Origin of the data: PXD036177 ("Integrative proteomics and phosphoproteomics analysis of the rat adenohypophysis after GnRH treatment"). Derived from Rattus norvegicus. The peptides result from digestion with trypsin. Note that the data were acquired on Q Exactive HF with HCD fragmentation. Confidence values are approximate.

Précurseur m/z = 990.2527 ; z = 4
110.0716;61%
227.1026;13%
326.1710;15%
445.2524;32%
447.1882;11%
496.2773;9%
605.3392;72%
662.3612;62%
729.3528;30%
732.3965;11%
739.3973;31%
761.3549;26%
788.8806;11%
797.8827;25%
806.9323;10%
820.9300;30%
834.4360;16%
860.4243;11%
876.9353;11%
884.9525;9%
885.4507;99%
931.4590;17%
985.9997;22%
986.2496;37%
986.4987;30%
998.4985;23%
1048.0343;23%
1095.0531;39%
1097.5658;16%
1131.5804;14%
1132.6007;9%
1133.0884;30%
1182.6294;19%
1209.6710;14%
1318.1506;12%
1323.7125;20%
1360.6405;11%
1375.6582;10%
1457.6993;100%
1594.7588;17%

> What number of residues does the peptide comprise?
Peptide length = 34 residues.

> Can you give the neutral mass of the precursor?
That works out to 3956.982 Da: (m/z − 1.00728) × 4.

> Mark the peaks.
y_4 = 445.2524, y_8 = 761.3549, y_9 +V = 860.4243, y_10 +A = 931.4590, y_12 +TV = 1131.5804, y_15 +GGD = 1360.6405, y_16 +P = 1457.6993, y_16²⁺ = 729.3528, y_17 +H = 1594.7588, y_17²⁺ = 797.8827, y_23²⁺ = 1095.0531, y_27²⁺ = 1318.1506, b_6 = 1209.6710, b_6²⁺ = 605.3392, b_7 +N = 1323.7125, b_7²⁺ = 662.3612, b_9²⁺ +PG = 739.3973, b_10²⁺ +Y = 820.9300, b_11²⁺ +E = 885.4507, b_13²⁺ +PE = 998.4985, b_14²⁺ +V = 1048.0343, b_15²⁺ +V = 1097.5658, b_16²⁺ +A = 1133.0884, b_17²⁺ +V = 1182.6294, b_18³⁺ +H = 834.4360, y_17-H2O²⁺ = 788.8806, b_11-NH3²⁺ = 876.9353, p-NH3⁴⁺ = 985.9997, internal EP = 227.1026, internal PEV = 326.1710, internal PGYE = 447.1882, internal PEVVA = 496.2773, immonium H = 110.0716, p-NH3⁴⁺ 13C = 986.2496, p-NH3⁴⁺ 13C2 = 986.4987

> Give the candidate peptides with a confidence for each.
#1 (tmt)-K(tmt)C(cam)FSIDNPGYEPEVVAVHPGGDTVAVGGSDGNVR [99%]

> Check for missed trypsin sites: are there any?
1: after K1.

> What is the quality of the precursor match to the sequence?
The calculated value is m/z 990.2506, and the resulting error is +2.1 ppm.

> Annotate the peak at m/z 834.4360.
That's b_18³⁺ at m/z 834.4360, in other words the first 18 residues (KCFSIDNPGYEPEVVAVH), charge 3+.

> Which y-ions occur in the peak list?
y4, y8, y9, y10, y12, y15, y16, y17, y23 and y27.